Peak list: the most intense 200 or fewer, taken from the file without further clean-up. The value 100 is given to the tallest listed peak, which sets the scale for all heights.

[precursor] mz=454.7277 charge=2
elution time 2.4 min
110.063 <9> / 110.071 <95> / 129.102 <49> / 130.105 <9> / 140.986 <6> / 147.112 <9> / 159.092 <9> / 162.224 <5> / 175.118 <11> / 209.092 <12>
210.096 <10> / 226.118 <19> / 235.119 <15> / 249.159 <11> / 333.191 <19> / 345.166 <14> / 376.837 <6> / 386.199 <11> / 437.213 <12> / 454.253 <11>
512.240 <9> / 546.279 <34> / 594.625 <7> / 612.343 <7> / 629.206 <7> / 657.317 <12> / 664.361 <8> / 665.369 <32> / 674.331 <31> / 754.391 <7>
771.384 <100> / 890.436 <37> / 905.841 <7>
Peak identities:
175.118: y1
546.279: y4
674.331: y5
771.384: y6
386.199: y6^2+
235.119: b2
657.317: y5-NH3
345.166: b3-H2O
226.118: internal-PQ
110.071: H immonium
159.092: W immonium
Best candidate: HPQGQWR
Reliability: probable
Precursor error: -0.5 ppm; Share of listed intensity explained: 55%; Observed mass: 907.441 Da; Order not shown by the fragments: G4-W6

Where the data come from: Sample details: material: cells. Protease: trypsin. The experiment used Orbitrap Fusion Lumos as its mass spectrometer.